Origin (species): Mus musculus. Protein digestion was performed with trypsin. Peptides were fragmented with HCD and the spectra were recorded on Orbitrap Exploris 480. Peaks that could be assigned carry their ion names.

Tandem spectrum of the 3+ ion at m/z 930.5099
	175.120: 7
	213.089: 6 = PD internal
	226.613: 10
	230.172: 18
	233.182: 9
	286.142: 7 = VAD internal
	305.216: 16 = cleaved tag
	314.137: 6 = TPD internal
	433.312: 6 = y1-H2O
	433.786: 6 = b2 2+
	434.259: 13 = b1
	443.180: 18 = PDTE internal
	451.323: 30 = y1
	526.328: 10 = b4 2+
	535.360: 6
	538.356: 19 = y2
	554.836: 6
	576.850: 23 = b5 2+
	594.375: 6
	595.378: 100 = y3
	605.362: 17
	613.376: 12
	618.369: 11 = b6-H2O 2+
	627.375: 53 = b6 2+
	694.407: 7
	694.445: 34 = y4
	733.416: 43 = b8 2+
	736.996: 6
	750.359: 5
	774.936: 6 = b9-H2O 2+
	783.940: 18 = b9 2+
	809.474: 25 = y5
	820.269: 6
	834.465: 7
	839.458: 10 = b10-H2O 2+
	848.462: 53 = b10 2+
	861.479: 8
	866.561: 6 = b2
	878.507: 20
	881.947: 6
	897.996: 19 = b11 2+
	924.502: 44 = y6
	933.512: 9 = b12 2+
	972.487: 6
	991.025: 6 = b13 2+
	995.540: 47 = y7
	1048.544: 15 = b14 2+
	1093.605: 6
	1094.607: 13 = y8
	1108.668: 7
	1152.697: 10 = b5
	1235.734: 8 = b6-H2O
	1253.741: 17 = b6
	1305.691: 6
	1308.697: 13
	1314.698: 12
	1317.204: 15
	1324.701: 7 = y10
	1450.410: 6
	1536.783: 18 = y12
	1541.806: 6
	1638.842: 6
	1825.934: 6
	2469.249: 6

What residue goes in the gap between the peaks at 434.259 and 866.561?
The residue matching the gap of 432.302 is lysine (K) with a TMTpro tag, residue mass 432.302.

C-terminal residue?
K = lysine.

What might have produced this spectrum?
(+304.21)-EK(+304.21)GQTTPDTEVADDVGSK(+304.21)
Confidence: near certain, 99%

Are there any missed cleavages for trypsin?
The missed-cleavage count is 1, with no cut after K2.

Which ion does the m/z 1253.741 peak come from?
It is b6 at m/z 1253.741: the first 6 residues (EKGQTT), charge 1+.

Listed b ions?
b1, b2, b4, b5, b6, b8, b9, b10, b11, b12, b13 and b14.